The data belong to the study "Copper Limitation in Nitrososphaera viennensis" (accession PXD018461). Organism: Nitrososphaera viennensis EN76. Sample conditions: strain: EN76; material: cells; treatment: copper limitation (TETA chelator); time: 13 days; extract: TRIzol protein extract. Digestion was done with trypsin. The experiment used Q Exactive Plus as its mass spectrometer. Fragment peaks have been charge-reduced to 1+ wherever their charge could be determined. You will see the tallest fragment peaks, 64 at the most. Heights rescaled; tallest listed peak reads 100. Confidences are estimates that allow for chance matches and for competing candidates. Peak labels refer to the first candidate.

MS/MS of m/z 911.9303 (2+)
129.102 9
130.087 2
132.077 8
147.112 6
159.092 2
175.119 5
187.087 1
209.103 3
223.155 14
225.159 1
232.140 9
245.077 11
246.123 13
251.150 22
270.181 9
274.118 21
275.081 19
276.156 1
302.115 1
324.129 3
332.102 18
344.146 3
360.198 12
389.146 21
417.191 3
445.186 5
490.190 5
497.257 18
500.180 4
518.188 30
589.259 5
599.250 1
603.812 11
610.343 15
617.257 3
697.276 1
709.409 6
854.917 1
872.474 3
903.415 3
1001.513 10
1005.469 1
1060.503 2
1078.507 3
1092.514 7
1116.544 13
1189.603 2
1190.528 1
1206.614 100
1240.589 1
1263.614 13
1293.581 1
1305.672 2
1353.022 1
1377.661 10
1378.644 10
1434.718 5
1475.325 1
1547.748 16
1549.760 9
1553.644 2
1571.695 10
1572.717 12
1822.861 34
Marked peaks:
ion	m/z
y1 +K	147.112
y2 +E	276.156
y10	1206.614
y10^2+	603.812
y11 +V	1305.672
y12 +E	1434.718
y13 +D	1549.760
b2 +SW	274.118
b3 +D	389.146
b4 +E	518.188
b5 +V	617.257
y1-H2O	129.102
y1-NH3	130.087
b4-H2O	500.180
b5-H2O	599.250
a2	246.123
a4	490.190
a5	589.259
precursor-NH3^2+	903.415
precursor	1822.861
internal DE	245.077
internal WD	302.115
internal DEV	344.146
W immonium	159.092
Match: SWDEVPESVRNTFEK
How sure: fairly high, 90%
PTMs: none | Calculated monoisotopic mass: 1821.8533 Da | Bonds covered: 6 of 14 | Precursor neutral mass: 1821.846 Da